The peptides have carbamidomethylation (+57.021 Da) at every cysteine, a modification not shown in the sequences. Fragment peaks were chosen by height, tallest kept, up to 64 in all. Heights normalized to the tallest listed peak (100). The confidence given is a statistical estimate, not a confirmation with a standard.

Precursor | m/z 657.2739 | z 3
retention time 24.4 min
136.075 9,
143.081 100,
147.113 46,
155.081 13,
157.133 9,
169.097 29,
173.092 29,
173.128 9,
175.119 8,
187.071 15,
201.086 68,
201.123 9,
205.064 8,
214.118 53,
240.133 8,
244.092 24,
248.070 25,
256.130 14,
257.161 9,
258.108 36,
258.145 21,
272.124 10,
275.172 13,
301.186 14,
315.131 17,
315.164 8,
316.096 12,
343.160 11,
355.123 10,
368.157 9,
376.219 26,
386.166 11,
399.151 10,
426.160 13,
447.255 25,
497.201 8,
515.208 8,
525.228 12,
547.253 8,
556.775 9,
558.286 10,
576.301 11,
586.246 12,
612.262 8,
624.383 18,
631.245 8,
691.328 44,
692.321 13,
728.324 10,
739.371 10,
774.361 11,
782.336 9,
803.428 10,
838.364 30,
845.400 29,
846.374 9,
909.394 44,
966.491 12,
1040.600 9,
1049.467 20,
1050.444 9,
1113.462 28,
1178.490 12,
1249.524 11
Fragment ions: 147.113 (y1), 275.172 (y2), 376.219 (y3), 447.255 (y4), 576.301 (y5), 691.328 (y6), 838.364 (y7), 909.394 (y8), 1113.462 (y10), 143.081 (b2), 214.118 (b3), 343.160 (b4), 586.246 (b7), 728.324 (b9), 257.161 (y2-18), 258.145 (y2-17), 558.286 (y5-18), 774.361 (y7-64), 845.400 (y8-64), 315.164 (a4), 155.081 (int AT-18), 173.092 (int AT), 187.071 (int EG), 201.086 (int AE), 205.064 (int GM[+15.9949]), 244.092 (int EGG), 258.108 (int AEG), 272.124 (int AAE), 315.131 (int AEGG)
ID: AAAEGGEAAEGM[+15.9949]AM[+15.9949]DEATQK
Match confidence: very high, 99%
Alternative assignments: n/a
Precursor error: -2.1 ppm
Share of listed intensity explained: 66%
Backbone bonds with an ion: 14 of 19
Observed mass: 1968.800 Da
Order not fixed by the main ion series: G5-E7, G11-M12

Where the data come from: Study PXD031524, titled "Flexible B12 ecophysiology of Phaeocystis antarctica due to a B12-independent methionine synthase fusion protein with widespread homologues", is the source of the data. Source organism: Phaeocystis antarctica. Proteins were proteolysed with trypsin. What were the spectra measured on? Q Exactive.